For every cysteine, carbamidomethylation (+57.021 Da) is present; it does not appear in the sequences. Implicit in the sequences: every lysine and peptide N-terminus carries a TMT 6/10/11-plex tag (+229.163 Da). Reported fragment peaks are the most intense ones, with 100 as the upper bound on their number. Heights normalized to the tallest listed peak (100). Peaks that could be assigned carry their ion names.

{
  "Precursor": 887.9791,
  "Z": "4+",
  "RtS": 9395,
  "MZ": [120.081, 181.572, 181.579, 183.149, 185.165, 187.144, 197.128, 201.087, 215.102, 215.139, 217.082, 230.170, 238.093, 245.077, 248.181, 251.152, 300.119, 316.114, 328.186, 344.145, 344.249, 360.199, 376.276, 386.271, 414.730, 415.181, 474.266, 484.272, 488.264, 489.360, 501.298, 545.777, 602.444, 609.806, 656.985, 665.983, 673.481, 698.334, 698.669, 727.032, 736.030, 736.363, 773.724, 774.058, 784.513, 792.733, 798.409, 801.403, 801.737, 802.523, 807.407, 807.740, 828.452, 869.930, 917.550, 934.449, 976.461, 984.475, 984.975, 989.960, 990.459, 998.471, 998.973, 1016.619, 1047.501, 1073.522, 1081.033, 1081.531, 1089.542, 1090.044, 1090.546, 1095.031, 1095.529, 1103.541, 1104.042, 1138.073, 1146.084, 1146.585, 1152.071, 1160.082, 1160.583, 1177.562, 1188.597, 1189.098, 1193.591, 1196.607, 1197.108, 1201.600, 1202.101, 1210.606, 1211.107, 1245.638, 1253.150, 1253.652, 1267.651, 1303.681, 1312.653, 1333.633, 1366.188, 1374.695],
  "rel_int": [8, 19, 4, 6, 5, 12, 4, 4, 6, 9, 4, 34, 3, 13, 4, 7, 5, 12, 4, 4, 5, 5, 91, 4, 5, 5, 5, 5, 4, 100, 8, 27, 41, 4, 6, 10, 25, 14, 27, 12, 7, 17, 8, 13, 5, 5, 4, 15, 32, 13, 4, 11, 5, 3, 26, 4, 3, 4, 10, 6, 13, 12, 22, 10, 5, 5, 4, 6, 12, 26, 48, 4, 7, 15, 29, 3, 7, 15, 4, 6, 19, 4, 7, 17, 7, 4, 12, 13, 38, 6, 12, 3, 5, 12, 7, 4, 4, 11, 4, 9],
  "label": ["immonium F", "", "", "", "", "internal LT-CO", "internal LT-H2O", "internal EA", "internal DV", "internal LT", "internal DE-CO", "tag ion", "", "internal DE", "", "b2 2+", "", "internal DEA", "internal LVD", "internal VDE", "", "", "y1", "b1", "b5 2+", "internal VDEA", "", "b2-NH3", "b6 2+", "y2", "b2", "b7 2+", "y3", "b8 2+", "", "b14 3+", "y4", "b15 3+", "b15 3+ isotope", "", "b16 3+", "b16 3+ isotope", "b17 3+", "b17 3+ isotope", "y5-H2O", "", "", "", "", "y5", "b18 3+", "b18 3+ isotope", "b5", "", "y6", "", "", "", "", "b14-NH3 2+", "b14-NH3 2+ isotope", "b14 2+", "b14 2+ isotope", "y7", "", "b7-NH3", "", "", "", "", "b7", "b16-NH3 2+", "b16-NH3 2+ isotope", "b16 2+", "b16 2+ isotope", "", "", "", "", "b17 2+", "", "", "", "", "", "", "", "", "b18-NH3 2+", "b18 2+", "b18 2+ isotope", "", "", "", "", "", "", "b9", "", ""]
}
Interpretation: RDVNNFDQDFTREEPILTLVDEAIIK, 0.99
Mods: only the fixed ones | Elemental formula: C152[13C]8H256N38[15N]2O50 | Theoretical neutral mass: 3547.8928 Da | Error: -1.6 ppm | Cleavages seen: 19 of 25 | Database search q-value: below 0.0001 | Neutral mass: 3547.887 Da

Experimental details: Sample origin: Mus musculus. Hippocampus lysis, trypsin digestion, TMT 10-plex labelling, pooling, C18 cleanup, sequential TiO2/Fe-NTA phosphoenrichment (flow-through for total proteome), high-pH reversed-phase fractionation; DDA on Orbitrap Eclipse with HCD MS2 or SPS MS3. Enzyme: trypsin. Data were collected with HCD fragmentation on Orbitrap Eclipse.